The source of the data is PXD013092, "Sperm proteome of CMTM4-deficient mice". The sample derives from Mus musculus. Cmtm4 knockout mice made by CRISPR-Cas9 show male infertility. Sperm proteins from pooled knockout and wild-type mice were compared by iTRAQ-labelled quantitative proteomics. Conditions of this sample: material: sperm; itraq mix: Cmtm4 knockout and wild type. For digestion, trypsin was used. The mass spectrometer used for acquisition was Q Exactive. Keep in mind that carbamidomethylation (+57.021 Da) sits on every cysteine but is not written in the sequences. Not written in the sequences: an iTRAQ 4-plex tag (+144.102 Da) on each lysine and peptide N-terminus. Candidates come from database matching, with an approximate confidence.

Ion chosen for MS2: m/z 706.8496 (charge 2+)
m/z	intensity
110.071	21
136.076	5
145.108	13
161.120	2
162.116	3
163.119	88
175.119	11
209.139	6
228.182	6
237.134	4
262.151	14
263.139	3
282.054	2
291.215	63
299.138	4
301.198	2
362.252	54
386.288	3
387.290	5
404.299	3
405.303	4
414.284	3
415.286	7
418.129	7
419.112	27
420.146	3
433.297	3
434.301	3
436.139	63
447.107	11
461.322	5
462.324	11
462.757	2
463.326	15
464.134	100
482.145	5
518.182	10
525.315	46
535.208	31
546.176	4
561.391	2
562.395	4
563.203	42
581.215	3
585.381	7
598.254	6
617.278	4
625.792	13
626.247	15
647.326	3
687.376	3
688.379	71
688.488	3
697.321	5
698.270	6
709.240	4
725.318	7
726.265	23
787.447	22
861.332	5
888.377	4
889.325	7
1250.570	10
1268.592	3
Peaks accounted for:
110.071	Imm-H
136.076	Imm-Y
145.108	whole tag
291.215	y1
362.252	y2
462.757	y6 2+
525.315	y3
598.254	a4
626.247	b4
688.379	y4
697.321	a5
725.318	b5
787.447	y5
888.377	b6
Peptide call: CSN[Ammonia-loss]HVYYAK, likely, 75%
Precursor neutral mass: 1411.685 Da